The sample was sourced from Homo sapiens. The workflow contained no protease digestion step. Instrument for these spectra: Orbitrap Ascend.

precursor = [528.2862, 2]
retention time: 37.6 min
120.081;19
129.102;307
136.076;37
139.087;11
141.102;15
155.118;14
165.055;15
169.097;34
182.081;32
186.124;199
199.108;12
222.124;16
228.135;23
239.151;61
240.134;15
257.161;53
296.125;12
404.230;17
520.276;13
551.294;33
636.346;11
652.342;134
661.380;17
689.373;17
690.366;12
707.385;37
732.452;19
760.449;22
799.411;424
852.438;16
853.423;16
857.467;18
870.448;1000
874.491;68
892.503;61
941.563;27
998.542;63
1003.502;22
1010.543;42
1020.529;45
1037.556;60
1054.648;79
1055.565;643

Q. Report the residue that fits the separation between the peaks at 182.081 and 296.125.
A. The residue mass of asparagine (N) is 114.043, which matches the gap of 114.044.

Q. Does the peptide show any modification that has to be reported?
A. No, nothing to report.

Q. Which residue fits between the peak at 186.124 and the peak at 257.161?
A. The step is 71.037; alanine (A) has residue mass 71.037 and matches it.

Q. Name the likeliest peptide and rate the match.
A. {"GKAFTRVNY": 0.99}

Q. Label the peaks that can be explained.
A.
120.081 → imm. F
136.076 → imm. Y
169.097 → b2-NH3
182.081 → y1
186.124 → b2
239.151 → b3-H2O
240.134 → b3-NH3
257.161 → b3
296.125 → y2
404.230 → b4
551.294 → y4
652.342 → y5
661.380 → b6
732.452 → a7
760.449 → b7
799.411 → y6
852.438 → y7-H2O
853.423 → y7-NH3
857.467 → b8-NH3
870.448 → y7
874.491 → b8
998.542 → y8
1055.565 → prec